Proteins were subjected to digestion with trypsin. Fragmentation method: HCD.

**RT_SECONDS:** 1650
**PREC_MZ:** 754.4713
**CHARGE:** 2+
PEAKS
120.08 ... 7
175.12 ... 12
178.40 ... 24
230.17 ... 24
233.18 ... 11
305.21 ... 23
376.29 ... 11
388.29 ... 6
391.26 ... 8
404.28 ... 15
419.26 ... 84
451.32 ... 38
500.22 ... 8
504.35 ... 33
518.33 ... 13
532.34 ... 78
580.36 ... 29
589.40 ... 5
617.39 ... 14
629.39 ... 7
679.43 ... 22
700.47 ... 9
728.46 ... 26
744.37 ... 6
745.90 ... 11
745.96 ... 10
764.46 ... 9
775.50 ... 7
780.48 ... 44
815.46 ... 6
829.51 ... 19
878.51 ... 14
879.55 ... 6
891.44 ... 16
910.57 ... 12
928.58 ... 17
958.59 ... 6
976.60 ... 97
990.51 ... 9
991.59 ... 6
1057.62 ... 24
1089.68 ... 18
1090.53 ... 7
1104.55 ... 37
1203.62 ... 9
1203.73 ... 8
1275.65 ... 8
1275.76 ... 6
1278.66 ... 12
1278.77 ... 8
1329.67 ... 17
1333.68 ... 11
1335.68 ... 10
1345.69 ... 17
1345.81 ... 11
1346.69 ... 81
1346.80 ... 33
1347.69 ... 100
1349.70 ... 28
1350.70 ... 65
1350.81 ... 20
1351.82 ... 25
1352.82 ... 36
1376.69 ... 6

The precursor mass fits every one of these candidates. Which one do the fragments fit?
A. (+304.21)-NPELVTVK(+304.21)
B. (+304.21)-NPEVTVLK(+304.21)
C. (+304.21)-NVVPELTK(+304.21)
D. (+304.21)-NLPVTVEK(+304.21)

Which one? D, (+304.21)-NLPVTVEK(+304.21). The number of matched b and y ions is 4 for A, 4 for B, 6 for C and 14 for D.

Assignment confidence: 0.99
Marked peaks:
451.32: y1 +K(+304.21)
580.36: y2 +E
679.43: y3 +V
780.48: y4 +T
879.55: y5 +V
976.60: y6 +P
1089.68: y7 +L
419.26: b1 +(+304.21)-N
532.34: b2 +L
629.39: b3 +P
728.46: b4 +V
829.51: b5 +T
928.58: b6 +V
1057.62: b7 +E
958.59: y6-18
910.57: b6-18
391.26: a1
504.35: a2
700.47: a4
745.96: precursor-17^2+
305.21: whole tag